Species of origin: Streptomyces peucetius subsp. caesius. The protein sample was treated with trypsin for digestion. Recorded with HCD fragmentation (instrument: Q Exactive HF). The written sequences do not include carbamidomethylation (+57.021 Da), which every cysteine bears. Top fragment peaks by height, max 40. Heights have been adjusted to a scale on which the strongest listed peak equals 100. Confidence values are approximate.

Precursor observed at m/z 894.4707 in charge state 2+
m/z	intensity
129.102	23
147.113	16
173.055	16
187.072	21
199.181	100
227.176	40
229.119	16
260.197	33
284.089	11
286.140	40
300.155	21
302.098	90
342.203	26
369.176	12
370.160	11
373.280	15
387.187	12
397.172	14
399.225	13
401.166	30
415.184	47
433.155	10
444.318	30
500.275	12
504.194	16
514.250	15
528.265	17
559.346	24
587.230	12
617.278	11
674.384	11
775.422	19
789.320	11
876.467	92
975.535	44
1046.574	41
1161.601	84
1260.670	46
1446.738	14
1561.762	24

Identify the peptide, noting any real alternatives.
- LLDGEVDAVTTDDAILK (99%)

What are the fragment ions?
{"y1": 147.113, "y2": 260.197, "y3": 373.280, "y4": 444.318, "y5": 559.346, "y7": 775.422, "y8": 876.467, "y9": 975.535, "y10": 1046.574, "y11": 1161.601, "y12": 1260.670, "y14": 1446.738, "y15": 1561.762, "b2": 227.176, "b3": 342.203, "b4": 399.225, "b5": 528.265, "y1-H2O": 129.102, "a2": 199.181, "a5": 500.275, "internal DG": 173.055, "internal GE": 187.072, "internal LD": 229.119, "internal DGE-H2O": 284.089, "internal LDG": 286.140, "internal DAI": 300.155, "internal DGE": 302.098, "internal DAVT": 387.187, "internal DGEV": 401.166, "internal LDGE": 415.184, "internal TTDD": 433.155}

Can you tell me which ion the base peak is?
The peak at m/z 199.181 is the ion a2, which here means the first 2 residues (LL), charge 1+, minus CO.

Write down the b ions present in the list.
b2, b3, b4 and b5.

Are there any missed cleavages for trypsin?
No, none.

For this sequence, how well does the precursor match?
The computed m/z is 894.4673; the error is therefore +3.8 ppm.